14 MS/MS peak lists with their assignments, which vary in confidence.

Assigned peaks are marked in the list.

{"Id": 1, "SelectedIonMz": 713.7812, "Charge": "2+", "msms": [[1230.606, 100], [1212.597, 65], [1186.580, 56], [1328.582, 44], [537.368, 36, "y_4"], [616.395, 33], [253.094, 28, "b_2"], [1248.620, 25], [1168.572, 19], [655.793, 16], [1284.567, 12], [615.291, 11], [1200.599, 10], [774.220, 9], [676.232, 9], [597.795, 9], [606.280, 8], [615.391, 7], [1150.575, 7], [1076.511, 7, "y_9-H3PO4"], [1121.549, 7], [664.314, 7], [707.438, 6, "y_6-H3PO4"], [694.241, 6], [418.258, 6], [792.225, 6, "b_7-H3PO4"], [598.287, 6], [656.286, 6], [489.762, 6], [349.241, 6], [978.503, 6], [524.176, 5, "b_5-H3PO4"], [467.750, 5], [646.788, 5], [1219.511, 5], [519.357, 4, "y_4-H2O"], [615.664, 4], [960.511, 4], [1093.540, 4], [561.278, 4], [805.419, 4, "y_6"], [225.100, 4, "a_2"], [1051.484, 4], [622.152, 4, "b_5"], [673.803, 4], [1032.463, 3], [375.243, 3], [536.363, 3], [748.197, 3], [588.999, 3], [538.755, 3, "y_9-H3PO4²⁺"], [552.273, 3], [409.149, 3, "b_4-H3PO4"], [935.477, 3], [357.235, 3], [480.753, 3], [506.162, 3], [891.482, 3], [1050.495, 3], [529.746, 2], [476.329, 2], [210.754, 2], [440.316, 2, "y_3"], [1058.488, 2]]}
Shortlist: {"HDSS[Phospho]DTS[Phospho]PPR[Label:13C(6)]R[Label:13C(6)]": "50%", "HDS[Phospho]SDTS[Phospho]PPR[Label:13C(6)]R[Label:13C(6)]": "45%"}

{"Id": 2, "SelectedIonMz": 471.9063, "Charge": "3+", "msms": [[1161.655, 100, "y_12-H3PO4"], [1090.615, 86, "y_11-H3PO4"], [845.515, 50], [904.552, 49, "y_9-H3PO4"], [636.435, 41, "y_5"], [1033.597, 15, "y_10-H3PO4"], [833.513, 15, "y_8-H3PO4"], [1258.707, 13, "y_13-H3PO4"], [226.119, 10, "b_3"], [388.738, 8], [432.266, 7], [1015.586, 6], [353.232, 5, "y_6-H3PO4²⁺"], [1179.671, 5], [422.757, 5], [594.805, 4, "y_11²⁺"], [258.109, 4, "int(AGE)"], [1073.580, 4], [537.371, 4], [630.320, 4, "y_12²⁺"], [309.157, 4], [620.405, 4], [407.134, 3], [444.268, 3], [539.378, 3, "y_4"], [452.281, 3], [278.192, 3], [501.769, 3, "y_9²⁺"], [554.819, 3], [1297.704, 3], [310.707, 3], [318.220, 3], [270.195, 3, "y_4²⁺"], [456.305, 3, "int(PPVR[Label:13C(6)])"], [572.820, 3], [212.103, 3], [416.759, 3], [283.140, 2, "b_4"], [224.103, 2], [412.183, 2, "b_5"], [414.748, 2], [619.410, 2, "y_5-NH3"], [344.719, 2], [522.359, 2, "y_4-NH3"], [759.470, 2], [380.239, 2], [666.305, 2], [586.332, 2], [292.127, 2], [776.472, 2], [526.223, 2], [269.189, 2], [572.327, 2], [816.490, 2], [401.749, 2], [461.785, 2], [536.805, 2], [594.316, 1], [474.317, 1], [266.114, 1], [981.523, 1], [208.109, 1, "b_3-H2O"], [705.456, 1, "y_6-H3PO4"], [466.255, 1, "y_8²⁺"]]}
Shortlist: {"GPAGEAGAS[Phospho]PPVR[Label:13C(6)]R[Label:13C(6)]": "99%"}

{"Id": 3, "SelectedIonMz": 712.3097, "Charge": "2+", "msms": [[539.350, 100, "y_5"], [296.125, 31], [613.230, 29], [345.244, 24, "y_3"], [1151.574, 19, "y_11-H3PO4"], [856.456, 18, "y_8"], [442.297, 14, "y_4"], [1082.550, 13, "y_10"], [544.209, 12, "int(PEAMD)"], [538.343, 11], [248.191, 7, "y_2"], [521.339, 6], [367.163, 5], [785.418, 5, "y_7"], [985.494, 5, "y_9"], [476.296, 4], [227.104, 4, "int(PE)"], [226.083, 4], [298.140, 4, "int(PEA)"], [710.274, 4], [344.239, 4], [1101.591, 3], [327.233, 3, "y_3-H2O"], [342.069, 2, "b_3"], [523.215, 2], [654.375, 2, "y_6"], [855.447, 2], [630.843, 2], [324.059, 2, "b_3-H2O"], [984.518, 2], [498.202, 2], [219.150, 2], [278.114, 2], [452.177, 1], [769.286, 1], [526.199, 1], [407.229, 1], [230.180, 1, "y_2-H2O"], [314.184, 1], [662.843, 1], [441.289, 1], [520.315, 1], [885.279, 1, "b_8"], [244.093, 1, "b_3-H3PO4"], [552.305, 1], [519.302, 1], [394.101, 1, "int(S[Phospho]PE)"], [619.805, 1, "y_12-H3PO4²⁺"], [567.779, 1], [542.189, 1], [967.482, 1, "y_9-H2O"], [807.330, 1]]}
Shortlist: {"SSS[Phospho]PEAMDPPPPK[Label:2H(4)]": "80%", "SS[Phospho]SPEAMDPPPPK[Label:2H(4)]": "15%"}

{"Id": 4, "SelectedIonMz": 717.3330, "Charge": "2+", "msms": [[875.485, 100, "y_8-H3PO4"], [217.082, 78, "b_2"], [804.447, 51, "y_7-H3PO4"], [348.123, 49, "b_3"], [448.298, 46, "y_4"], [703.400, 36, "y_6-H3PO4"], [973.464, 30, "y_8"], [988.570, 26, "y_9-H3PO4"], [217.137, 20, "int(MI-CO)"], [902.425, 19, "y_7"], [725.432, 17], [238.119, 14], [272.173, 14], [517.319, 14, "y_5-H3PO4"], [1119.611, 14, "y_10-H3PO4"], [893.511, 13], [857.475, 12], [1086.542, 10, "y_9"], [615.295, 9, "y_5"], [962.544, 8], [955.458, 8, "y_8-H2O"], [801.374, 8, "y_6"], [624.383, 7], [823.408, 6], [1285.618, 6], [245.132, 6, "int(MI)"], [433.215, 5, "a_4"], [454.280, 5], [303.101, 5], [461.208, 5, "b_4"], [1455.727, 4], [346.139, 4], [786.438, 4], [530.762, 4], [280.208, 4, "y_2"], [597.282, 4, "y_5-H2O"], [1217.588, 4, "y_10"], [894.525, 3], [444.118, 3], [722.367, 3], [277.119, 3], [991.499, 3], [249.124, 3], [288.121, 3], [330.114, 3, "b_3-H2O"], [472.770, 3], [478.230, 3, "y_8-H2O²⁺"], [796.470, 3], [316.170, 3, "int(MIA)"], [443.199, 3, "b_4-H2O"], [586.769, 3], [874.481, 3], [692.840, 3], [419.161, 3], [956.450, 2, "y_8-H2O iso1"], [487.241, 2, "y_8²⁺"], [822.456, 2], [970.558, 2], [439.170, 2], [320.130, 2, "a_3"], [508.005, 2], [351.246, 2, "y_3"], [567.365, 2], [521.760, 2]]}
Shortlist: {"SEMIATWS[Phospho]PAVR[Label:13C(6)]": "99%"}

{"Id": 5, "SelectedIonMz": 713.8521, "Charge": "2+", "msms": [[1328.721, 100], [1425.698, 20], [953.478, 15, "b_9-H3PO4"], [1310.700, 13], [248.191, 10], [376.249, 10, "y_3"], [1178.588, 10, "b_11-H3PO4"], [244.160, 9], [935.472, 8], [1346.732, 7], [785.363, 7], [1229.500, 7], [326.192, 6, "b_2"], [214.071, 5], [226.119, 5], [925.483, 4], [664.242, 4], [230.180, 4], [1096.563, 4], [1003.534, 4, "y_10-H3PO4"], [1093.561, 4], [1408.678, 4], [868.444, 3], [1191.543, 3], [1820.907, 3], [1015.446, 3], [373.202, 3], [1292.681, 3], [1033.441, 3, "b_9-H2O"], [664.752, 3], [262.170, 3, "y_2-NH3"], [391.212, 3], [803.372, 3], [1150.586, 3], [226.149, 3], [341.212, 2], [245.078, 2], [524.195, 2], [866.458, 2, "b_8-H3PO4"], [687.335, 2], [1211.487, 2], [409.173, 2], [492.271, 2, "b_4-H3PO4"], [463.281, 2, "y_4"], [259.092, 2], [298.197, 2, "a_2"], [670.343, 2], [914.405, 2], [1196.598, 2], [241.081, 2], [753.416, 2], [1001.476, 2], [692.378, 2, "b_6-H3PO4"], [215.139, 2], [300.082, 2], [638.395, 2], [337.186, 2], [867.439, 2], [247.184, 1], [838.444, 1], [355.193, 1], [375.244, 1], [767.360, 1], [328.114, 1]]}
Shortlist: {"R[Label:13C(6)]YPS[Phospho]SISSSPQK[Label:2H(4)]": "40%", "R[Label:13C(6)]YPSS[Phospho]ISSSPQK[Label:2H(4)]": "25%", "R[Label:13C(6)]YPSSIS[Phospho]SSPQK[Label:2H(4)]": "15%", "R[Label:13C(6)]YPSSISS[Phospho]SPQK[Label:2H(4)]": "10%"}

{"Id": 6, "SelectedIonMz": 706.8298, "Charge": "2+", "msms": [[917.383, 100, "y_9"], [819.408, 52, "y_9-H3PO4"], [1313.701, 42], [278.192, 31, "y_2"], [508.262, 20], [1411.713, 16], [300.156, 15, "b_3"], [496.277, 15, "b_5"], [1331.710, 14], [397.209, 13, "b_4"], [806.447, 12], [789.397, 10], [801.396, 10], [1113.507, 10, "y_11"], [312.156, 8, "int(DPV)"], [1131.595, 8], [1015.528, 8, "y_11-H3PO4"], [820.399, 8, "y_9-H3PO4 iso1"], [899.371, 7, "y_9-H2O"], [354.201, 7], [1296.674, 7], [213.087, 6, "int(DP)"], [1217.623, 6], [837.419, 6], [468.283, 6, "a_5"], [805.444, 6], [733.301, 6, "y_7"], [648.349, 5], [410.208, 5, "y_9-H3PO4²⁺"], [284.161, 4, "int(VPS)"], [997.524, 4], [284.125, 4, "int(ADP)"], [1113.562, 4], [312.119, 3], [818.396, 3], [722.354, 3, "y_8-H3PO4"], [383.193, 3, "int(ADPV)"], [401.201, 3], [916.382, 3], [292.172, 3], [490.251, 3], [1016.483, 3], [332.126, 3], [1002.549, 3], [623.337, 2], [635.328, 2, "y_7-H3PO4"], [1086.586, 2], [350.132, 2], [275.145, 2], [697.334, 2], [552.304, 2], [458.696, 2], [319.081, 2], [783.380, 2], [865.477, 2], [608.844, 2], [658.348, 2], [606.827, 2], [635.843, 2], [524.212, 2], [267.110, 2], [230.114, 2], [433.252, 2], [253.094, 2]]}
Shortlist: {"LADPVPSGGSSS[Phospho]PR[Label:13C(6)]": "70%", "LADPVPSGGS[Phospho]SSPR[Label:13C(6)]": "10%", "LADPVPSGGSS[Phospho]SPR[Label:13C(6)]": "10%"}

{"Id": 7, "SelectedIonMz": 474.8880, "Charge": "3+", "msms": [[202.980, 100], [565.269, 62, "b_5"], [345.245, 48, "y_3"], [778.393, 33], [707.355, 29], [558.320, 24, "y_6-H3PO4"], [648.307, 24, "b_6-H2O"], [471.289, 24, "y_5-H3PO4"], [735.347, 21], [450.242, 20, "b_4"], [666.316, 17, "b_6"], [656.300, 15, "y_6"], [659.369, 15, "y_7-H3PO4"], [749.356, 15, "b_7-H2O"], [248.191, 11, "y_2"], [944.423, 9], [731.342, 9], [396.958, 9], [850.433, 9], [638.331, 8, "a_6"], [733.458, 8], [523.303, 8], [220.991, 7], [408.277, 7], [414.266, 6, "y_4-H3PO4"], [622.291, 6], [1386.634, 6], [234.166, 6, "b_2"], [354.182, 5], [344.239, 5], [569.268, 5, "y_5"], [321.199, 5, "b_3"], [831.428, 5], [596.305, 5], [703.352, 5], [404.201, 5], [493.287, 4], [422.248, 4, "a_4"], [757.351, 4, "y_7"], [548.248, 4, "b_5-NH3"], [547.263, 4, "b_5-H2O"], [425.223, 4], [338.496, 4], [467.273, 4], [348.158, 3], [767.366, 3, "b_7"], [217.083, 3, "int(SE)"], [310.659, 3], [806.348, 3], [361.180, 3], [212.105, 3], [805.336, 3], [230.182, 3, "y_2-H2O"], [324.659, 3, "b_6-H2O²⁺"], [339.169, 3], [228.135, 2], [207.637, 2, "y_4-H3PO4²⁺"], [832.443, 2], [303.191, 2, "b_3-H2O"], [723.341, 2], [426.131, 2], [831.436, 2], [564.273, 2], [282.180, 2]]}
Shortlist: {"R[Label:13C(6)]ASEDTTSGS[Phospho]PPK[Label:2H(4)]": "99%"}

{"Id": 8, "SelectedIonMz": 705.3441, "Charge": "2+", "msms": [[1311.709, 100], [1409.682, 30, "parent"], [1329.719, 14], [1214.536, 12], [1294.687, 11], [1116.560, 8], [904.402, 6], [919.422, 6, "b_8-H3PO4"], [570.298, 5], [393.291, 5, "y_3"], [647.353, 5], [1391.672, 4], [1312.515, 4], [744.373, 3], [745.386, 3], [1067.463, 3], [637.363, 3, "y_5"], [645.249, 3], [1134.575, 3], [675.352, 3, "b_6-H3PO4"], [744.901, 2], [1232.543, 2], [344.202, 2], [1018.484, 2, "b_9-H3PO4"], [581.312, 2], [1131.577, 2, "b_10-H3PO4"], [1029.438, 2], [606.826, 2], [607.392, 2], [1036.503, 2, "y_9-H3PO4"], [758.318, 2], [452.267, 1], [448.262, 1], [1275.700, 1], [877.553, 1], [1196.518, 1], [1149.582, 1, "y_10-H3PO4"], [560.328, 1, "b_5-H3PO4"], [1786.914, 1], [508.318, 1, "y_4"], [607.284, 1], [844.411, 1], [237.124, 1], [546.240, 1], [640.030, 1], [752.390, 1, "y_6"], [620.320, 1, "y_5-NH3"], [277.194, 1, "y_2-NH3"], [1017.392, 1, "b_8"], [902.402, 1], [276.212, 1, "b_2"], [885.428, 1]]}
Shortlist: {"R[Label:13C(6)]LS[Phospho]QSDEDVIR[Label:13C(6)]": "75%", "R[Label:13C(6)]LSQS[Phospho]DEDVIR[Label:13C(6)]": "10%"}

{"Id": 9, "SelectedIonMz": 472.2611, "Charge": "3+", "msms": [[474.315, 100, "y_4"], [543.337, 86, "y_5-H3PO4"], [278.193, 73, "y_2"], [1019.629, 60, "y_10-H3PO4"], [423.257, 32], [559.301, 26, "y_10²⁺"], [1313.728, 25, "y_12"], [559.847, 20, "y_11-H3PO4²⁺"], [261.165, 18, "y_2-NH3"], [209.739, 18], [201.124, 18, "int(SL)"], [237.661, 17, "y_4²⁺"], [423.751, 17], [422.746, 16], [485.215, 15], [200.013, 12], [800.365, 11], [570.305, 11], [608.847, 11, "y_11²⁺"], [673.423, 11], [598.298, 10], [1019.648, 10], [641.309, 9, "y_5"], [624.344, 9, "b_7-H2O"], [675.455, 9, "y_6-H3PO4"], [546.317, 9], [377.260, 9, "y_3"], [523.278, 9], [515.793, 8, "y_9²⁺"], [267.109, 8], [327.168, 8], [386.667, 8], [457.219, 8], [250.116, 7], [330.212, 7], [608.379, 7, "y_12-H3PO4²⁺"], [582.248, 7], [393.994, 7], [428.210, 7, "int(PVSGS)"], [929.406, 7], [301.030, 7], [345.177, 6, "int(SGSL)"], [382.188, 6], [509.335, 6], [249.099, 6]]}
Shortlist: {"TPVSGSLK[Label:2H(4)]S[Phospho]PVPR[Label:13C(6)]": "98%"}

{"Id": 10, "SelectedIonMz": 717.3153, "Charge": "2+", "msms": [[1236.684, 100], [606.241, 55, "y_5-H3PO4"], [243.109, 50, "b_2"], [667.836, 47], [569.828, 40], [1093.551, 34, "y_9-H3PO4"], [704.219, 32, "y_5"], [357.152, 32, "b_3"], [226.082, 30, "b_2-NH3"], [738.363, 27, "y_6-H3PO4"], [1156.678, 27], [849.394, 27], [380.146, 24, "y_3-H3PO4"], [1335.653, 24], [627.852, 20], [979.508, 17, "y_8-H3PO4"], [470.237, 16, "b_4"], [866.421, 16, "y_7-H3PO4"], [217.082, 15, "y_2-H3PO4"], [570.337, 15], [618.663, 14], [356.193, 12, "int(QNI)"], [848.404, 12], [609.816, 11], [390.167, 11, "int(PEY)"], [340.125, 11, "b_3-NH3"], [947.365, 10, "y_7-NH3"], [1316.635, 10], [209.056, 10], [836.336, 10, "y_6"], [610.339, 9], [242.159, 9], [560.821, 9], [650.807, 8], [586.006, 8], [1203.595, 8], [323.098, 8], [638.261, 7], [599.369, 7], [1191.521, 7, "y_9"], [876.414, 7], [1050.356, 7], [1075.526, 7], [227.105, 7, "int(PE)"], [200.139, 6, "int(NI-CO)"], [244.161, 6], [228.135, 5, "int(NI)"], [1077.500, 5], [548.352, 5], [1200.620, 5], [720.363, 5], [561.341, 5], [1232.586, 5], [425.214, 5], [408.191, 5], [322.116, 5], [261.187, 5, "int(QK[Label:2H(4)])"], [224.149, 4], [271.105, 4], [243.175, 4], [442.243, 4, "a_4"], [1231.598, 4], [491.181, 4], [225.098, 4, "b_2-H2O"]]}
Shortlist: {"NQNIQK[Label:2H(4)]PEYS[Phospho]E": "99%"}

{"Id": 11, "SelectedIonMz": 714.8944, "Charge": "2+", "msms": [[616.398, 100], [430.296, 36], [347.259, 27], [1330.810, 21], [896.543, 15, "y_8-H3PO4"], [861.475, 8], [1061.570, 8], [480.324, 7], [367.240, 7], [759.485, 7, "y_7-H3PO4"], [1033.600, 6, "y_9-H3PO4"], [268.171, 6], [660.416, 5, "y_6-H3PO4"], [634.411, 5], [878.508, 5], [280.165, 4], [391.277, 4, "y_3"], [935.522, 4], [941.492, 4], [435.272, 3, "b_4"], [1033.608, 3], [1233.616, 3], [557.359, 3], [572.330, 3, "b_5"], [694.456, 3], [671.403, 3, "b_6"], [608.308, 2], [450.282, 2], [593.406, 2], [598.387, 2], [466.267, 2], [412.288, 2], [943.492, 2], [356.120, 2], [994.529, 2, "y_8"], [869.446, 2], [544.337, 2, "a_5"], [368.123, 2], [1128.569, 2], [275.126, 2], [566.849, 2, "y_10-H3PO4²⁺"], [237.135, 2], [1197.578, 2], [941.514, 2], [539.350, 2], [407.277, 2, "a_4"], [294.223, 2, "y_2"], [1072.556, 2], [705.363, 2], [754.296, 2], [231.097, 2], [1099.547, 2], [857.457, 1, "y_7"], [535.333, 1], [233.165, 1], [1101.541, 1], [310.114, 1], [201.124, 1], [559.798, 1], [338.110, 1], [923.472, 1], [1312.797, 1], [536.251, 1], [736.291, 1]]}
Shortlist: {"VVVHHVTVS[Phospho]PLR[Label:13C(6)]": "50%", "VVVHHVT[Phospho]VSPLR[Label:13C(6)]": "35%"}

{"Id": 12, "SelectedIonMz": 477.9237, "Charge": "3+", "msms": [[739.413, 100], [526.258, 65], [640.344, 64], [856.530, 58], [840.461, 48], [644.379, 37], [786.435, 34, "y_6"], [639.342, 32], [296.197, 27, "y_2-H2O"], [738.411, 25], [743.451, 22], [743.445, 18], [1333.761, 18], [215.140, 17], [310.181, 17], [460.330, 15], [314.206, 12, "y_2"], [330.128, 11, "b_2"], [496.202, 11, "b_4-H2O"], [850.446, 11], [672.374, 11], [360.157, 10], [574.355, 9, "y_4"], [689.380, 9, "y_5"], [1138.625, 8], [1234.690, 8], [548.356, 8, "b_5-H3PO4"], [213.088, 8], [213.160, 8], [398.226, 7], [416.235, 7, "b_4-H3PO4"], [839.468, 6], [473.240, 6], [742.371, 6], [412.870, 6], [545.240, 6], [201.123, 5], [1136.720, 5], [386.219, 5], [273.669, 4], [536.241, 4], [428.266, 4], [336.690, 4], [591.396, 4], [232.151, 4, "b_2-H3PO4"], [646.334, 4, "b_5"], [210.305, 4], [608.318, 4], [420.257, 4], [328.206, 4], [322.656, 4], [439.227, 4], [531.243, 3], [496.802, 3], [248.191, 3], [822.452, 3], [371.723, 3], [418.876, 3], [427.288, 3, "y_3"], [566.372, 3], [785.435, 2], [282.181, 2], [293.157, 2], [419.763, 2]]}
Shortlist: {"R[Label:13C(6)]S[Phospho]PSK[Label:2H(4)]PDFLYK[Label:2H(4)]": "90%"}

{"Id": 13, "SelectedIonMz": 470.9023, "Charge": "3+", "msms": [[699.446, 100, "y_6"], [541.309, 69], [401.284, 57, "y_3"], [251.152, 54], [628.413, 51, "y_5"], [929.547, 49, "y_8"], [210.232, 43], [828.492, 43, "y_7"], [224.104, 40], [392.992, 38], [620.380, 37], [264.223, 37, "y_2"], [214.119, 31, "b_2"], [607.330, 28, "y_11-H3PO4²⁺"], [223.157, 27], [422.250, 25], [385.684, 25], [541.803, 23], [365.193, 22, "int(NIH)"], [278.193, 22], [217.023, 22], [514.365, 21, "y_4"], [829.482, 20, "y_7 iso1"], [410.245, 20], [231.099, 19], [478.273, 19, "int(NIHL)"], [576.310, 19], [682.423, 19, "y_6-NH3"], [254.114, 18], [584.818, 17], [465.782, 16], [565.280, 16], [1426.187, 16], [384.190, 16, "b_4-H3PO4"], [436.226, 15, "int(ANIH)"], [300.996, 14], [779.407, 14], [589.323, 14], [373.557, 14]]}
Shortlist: {"VNS[Phospho]TTEANIHLK[Label:2H(4)]": "80%", "VNST[Phospho]TEANIHLK[Label:2H(4)]": "15%"}

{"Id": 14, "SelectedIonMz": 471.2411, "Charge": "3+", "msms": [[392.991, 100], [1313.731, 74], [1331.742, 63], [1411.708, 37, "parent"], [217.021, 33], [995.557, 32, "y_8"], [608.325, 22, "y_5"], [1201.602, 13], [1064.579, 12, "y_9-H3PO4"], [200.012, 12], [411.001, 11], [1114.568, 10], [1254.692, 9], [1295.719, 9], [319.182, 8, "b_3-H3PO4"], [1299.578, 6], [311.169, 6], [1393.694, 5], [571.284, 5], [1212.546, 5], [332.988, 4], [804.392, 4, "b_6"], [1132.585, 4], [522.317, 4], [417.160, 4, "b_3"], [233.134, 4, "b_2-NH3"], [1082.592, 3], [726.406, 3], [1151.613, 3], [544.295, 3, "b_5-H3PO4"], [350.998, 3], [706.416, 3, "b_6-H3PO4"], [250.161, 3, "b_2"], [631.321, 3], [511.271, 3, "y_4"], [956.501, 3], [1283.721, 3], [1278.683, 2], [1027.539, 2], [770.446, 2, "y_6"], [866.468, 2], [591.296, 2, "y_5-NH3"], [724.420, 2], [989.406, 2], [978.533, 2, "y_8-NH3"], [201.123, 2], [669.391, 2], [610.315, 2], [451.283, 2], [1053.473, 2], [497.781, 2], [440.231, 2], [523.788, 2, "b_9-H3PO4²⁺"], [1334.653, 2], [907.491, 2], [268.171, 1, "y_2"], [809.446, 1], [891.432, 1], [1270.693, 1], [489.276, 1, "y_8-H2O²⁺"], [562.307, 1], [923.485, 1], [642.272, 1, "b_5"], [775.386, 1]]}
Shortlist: {"SR[Label:13C(6)]S[Phospho]PQR[Label:13C(6)]PGWSR[Label:13C(6)]": "98%"}

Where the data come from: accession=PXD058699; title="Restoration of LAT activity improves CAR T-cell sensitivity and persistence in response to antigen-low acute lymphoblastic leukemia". organism=Homo sapiens. Digestion protease: trypsin. Mass spectrometer: Q Exactive HF-X. Charge deconvolution was applied to those fragments whose charge was readable.